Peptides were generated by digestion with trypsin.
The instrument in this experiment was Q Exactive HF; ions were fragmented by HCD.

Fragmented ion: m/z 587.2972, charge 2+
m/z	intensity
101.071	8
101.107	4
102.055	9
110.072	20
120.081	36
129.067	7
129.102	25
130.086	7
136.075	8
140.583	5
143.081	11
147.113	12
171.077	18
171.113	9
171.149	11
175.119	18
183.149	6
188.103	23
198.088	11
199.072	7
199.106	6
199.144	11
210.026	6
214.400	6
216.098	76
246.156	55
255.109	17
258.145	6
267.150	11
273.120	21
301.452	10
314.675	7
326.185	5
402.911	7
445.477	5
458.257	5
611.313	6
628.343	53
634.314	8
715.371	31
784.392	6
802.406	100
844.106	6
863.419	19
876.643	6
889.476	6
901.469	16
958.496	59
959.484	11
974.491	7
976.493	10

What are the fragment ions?
171.113 int GL; 175.119 y1; 188.103 a2; 198.088 b2-H2O; 199.072 b2-NH3; 216.098 b2; 246.156 y2; 255.109 b3-H2O; 258.145 int TGV; 273.120 b3; 314.675 y6++; 611.313 y6-NH3; 628.343 y6; 715.371 y7; 784.392 y8-H2O; 802.406 y8; 901.469 y9; 958.496 y10

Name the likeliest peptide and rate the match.
#1 NTGVSSPGLDAR | 99%

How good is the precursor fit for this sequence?
With a calculated m/z of 587.2966, the error comes to +1.1 ppm.

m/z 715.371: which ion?
m/z 715.371 = y7; the last 7 residues (SPGLDAR), charge 1+.

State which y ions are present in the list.
y1, y2, y6, y7, y8, y9 and y10.